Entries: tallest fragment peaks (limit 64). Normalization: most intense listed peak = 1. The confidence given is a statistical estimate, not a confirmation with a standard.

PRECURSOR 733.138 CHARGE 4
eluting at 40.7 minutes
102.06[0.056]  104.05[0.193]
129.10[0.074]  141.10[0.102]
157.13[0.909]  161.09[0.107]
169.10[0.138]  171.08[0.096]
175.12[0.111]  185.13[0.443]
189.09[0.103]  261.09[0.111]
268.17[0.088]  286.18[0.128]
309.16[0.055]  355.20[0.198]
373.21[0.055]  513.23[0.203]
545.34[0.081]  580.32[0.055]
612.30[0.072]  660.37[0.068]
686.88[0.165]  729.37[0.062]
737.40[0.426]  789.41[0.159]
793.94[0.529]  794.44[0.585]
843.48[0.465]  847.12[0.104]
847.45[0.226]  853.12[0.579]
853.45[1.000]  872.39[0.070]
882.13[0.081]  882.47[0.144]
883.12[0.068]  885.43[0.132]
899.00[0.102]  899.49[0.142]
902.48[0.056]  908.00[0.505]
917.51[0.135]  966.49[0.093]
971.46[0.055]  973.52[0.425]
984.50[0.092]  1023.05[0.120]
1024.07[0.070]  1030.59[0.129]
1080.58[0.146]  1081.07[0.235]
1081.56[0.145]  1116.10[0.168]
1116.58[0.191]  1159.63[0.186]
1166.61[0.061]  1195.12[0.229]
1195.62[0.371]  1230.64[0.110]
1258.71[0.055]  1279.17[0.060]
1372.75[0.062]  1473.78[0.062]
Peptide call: AITSPAGTADVMEVLTNVELKEDEIKR [confident]
PTMs: none
Theoretical neutral mass: 2928.5114 Da
Matched intensity: 85%
Source protein: AMP phosphorylase (MMP0327, Q6M0E4)
Residues: 198-224
Neutral mass: 2928.523 Da
Order not fixed by the main ion series: A1-I2, T8-D10, E24-K26
Peak labels: 853.45 [y23(3+) isotope], 157.13 [a2], 794.44 [y13(2+) isotope], 853.12 [y23(3+)], 793.94 [y13(2+)], 908.00 [y15(2+)], 843.48 [y14(2+)], 185.13 [b2], 737.40 [y12(2+)], 973.52 [y16(2+)], 1195.62 [y21(2+) isotope], 1195.12 [y21(2+)], 513.23 [internal-PAGTAD], 355.20 [b4-H2O], 104.05 [Imm-M], 1159.63 [y9], 686.88 [y11(2+)], 789.41 [y6], 882.47 [y24(3+) isotope], 899.49 [y7-H2O], 169.10 [internal-PA], 917.51 [y7], 885.43 [b10], 1030.59 [y8], 286.18 [b3], 1023.05 [y17(2+)], 261.09 [internal-ME], 175.12 [y1], 1230.64 [y22(2+)], 161.09 [internal-TS-CO], 189.09 [internal-TS], 141.10 [internal-PA-CO], 899.00 [y15-H2O(2+)], 171.08 [internal-TS-H2O], 966.49 [b11-H2O], 984.50 [b11], 268.17 [b3-H2O], 882.13 [y24(3+)], 545.34 [y4], 660.37 [y5], 1473.78 [y12], 1372.75 [y11], 1166.61 [y20(2+)], 1279.17 [y23(2+)], 102.06 [Imm-E], 1258.71 [y10], 580.32 [y9(2+)], 373.21 [b4]

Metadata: The study's record names Nitratidesulfovibrio vulgaris str. Hildenborough and Methanococcus maripaludis S2. Sample details: treatment: monoculture; material: whole cells; medium: CCMA medium, anaerobic, 37 °C; time: stationary phase. Digestion protease: trypsin. Acquired on Orbitrap Exploris 480 with HCD.